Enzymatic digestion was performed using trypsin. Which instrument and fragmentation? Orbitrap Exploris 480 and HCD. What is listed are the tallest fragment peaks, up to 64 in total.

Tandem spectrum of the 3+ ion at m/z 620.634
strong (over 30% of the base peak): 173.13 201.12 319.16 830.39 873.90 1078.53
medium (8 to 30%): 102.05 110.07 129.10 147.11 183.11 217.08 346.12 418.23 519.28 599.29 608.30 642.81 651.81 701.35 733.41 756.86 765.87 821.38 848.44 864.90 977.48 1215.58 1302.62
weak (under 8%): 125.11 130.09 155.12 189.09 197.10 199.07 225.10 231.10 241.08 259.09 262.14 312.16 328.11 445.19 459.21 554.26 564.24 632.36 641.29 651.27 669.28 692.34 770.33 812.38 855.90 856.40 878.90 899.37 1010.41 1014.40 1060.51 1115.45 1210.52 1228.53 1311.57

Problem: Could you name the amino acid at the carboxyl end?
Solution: K (lysine).

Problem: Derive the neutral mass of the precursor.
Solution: Result 1858.880 Da; calc: (m/z − 1.00728) × 3.

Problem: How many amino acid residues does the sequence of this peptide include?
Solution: Its length is 17 residues.

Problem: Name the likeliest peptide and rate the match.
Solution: LSEEVSHTEDTITVGDK
ID confidence: 0.99

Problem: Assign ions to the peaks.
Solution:
mz,ion
102.05,E immonium
110.07,H immonium
129.10,y1-H2O
130.09,y1-NH3
147.11,y1
173.13,a2
183.11,b2-H2O
189.09,SE-CO internal
197.10,SH-CO internal
199.07,SE-H2O internal
201.12,b2
217.08,SE internal
225.10,SH internal
231.10,TE internal
241.08,EE-H2O internal
259.09,EE internal
262.14,y2
312.16,b3-H2O
319.16,y3
328.11,SEE-H2O internal
346.12,SEE internal
418.23,y4
445.19,SEEV internal
459.21,b4
519.28,y5
564.24,b10^2+
599.29,y11-H2O^2+
608.30,y11^2+
632.36,y6
642.81,y12-H2O^2+
651.81,y12^2+
692.34,y13-H2O^2+
701.35,y13^2+
733.41,y7
756.86,y14-H2O^2+
765.87,y14^2+
821.38,y15-H2O^2+
830.39,y15^2+
848.44,y8
864.90,y16-H2O^2+
873.90,y16^2+
977.48,y9
1060.51,y10-H2O
1078.53,y10
1210.52,b11-H2O
1215.58,y11
1228.53,b11
1302.62,y12

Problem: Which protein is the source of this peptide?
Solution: Glyceraldehyde-3-phosphate dehydrogenase (gap, A0A2A2UIN4, Streptomyces albidoflavus), residues 55 to 71.

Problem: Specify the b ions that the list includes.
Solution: b2, b4, b10 and b11.